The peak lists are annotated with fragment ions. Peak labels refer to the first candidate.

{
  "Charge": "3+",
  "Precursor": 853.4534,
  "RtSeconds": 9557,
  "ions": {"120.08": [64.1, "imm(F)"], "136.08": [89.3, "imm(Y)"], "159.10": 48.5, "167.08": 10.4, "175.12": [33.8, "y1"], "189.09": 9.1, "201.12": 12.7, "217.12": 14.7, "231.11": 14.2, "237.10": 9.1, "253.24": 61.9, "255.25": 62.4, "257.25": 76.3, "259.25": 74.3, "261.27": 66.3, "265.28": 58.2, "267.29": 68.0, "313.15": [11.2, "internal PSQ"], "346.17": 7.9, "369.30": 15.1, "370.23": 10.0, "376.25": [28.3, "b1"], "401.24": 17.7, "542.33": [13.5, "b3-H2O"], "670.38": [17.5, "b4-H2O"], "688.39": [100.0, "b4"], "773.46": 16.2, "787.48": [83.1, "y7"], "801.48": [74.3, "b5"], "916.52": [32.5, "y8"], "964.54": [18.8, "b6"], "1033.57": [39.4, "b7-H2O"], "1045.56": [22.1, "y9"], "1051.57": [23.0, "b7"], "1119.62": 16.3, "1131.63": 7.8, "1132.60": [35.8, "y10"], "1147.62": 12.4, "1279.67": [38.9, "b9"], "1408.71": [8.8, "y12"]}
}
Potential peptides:
* [TMTpro]-APSQLYSVEFSEEPFGVIVR (99%)
Modified residues: a TMTpro tag on the N-terminus
Chemical formula: C112[13C]7H181N25[15N]2O35
Precursor error: -0.2 ppm
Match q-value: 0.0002
Observed mass: 2557.338 Da
Residues whose order the peaks leave open: P2-Q4, P14-V19

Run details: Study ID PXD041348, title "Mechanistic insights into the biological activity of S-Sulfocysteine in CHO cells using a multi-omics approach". The origin of the sample is Cricetulus griseus. Experimental condition: run type: fraction series; strain: CHO-K1 GS; material: cells; extract: tryptic peptides, high pH reversed-phase fraction; fraction: fraction 3. Digestion protease: trypsin. Data were collected on timsTOF Pro.